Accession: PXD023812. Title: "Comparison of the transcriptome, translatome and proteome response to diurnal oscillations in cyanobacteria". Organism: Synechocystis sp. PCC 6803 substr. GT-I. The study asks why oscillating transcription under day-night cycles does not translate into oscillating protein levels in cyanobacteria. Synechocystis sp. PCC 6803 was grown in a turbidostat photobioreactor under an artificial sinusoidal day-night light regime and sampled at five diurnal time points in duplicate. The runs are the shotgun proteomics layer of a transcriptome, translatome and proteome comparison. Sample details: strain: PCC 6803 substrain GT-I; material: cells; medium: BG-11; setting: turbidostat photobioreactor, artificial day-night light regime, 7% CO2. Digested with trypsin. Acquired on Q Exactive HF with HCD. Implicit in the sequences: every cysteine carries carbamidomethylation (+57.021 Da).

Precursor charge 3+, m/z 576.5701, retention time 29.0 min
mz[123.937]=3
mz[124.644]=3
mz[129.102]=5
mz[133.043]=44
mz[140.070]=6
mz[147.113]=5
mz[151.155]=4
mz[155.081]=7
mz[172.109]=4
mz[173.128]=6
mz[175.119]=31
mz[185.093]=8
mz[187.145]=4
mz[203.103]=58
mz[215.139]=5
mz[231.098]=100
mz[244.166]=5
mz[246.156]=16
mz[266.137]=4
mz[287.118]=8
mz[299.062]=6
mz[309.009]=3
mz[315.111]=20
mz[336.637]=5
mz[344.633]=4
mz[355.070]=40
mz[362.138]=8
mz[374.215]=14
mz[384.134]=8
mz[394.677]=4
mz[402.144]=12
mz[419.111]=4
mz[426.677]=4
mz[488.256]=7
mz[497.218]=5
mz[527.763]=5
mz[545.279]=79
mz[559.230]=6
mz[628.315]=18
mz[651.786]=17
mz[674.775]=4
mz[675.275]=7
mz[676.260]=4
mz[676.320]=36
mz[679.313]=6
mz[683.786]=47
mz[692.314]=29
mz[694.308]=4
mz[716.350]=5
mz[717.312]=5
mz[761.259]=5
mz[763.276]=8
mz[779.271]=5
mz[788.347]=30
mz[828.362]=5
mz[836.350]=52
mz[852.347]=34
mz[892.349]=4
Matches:
- TEMPGCSLCM[Oxidation]GNQAR	probable, 85%
- TEMP[Oxidation]GCSLCMGNQAR	unlikely, 10%
Chemical formula: C65H110N22O25S4 | Precursor error: -0.6 ppm | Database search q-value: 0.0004 | Protein match: Aconitate hydratase B (acnB, P74582) | Organism: Synechocystis sp. | Neutral mass: 1726.688 Da
Peak assignments (best match):
231.098  b2
545.279  y5
203.103  a2
683.786  y12++
133.043  immonium C(cam)
852.347  y7
175.119  y1
788.347  y7-CH4SO
692.314  y6
315.111  internal PGC
628.315  y6-CH4SO
651.786  y12-CH4SO++
246.156  y2
374.215  y3
402.144  internal PGCS
763.276  b7
362.138  b3
488.256  y4
155.081  internal PG
675.275  y12-H2O++ isotope
674.775  y12-H2O++
426.677  y7++
394.677  y7-CH4SO++